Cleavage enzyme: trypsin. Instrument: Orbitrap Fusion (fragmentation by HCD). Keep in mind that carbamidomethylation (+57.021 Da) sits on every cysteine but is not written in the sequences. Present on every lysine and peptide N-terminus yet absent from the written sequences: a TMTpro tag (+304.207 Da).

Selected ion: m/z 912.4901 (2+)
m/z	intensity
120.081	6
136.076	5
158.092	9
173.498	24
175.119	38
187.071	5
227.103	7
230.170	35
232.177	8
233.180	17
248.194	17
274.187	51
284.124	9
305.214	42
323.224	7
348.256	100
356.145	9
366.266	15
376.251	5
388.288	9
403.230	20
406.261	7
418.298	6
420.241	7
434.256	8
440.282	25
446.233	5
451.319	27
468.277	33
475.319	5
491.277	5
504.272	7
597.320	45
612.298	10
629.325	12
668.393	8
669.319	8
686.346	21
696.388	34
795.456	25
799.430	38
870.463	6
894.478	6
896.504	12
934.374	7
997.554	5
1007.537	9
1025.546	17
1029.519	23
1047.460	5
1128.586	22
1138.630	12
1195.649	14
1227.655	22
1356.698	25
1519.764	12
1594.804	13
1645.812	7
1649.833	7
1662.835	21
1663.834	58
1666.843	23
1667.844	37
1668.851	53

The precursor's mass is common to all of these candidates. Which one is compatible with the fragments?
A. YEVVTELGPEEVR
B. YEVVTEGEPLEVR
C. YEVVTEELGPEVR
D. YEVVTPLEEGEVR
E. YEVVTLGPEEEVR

A, YEVVTELGPEEVR.

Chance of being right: 99%
Peak assignments: Imm-Y 136.076 | y1-NH3 158.092 | y1 175.119 | int(PE) 227.103 | y2 274.187 | int(GPE) 284.124 | tag ion 305.214 | int(PEE) 356.145 | y3 403.230 | a1 440.282 | b1 468.277 | b2 597.320 | y5-NH3 612.298 | y5 629.325 | a3 668.393 | y6-NH3 669.319 | y6 686.346 | b3 696.388 | b4 795.456 | y7 799.430 | b5 896.504 | a6 997.554 | b6-H2O 1007.537 | b6 1025.546 | y9 1029.519 | y10 1128.586 | b7 1138.630 | b8 1195.649 | y11 1227.655 | y12 1356.698